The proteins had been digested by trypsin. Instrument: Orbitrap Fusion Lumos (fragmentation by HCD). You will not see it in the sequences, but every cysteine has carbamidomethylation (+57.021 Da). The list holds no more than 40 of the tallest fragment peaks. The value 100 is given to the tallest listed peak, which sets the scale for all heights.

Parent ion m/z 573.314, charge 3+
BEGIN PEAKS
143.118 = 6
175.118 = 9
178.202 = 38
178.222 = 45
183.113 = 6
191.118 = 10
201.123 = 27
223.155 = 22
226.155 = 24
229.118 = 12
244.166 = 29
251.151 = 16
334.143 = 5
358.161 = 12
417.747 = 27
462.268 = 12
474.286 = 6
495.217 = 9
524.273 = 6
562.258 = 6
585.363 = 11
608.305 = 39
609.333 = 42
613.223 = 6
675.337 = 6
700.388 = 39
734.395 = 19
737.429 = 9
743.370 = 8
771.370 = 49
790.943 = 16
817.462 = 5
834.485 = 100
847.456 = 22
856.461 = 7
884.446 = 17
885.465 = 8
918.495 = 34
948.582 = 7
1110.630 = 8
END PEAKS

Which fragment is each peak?
175.118 is y1, 183.113 is int(SL-H2O), 201.123 is int(SL), 223.155 is a2, 226.155 is int(PK), 251.151 is b2, 358.161 is int(IDE), 417.747 is y7++, 462.268 is y4, 474.286 is y8++, 495.217 is b4, 608.305 is b5, 609.333 is y5, 734.395 is y12++, 737.429 is y6, 743.370 is a6, 771.370 is b6, 790.943 is y13++, 817.462 is y7-NH3, 834.485 is y7, 856.461 is a7, 884.446 is b7, 1110.630 is y9

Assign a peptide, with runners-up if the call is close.
  HIDELYLPKFSLSR, probability 0.99
Probably co-isolated: EVAFDVEIPK (2+), giving 229.118 is b2, 244.166 is y2, 585.363 is y5, 700.388 is y6, 847.456 is y7, 918.495 is y8